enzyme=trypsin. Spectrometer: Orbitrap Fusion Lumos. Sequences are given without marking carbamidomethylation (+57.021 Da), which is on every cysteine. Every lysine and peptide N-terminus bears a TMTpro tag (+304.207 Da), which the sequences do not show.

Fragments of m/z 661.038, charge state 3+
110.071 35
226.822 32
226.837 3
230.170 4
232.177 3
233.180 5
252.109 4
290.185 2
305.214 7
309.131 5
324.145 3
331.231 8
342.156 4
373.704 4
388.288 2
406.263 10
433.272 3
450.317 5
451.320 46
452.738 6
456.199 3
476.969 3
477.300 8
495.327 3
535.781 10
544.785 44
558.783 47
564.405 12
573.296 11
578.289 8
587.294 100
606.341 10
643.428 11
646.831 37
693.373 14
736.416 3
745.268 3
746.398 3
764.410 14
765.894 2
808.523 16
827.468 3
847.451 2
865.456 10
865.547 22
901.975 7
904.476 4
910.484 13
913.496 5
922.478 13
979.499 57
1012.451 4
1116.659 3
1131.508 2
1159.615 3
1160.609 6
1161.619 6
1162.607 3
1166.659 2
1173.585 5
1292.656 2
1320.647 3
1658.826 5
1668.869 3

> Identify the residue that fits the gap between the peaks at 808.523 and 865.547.
Observed difference: 57.024. Matching residue: glycine (G). Residue mass: 57.021.

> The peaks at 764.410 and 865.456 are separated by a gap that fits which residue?
Delta = 101.046; match: threonine (T) (residue mass 101.048).

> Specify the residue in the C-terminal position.
Lysine, written K.

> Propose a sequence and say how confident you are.
TAESATGGHGFPLK (99%)

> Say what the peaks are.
[(587.29, "b(10)^2+"), (979.50, "b(8)"), (558.78, "b(9)^2+"), (451.32, "y(1)"), (110.07, "immonium H"), (865.55, "y(5)"), (808.52, "y(4)"), (693.37, "b(4)"), (764.41, "b(5)"), (922.48, "b(7)"), (564.41, "y(2)"), (606.34, "b(3)"), (406.26, "b(1)"), (865.46, "b(6)"), (331.23, "y(3)^2+"), (578.29, "b(10)-H2O^2+"), (477.30, "b(2)"), (305.21, "tag ion"), (1173.59, "b(10)"), (309.13, "int(GGHG)"), (342.16, "int(HGF)"), (904.48, "b(7)-H2O"), (252.11, "int(GGH)"), (1320.65, "b(11)"), (746.40, "b(5)-H2O"), (736.42, "a(5)"), (433.27, "y(5)^2+"), (765.89, "b(13)^2+"), (847.45, "b(6)-H2O"), (1292.66, "a(11)")]

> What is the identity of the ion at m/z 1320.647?
Ion b(11) is the peak at m/z 1320.647: the first 11 residues (TAESATGGHGF), charge 1+.

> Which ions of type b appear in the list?
b1, b2, b3, b4, b5, b6, b7, b8, b9, b10, b11 and b13.

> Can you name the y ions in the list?
y1, y2, y3, y4 and y5.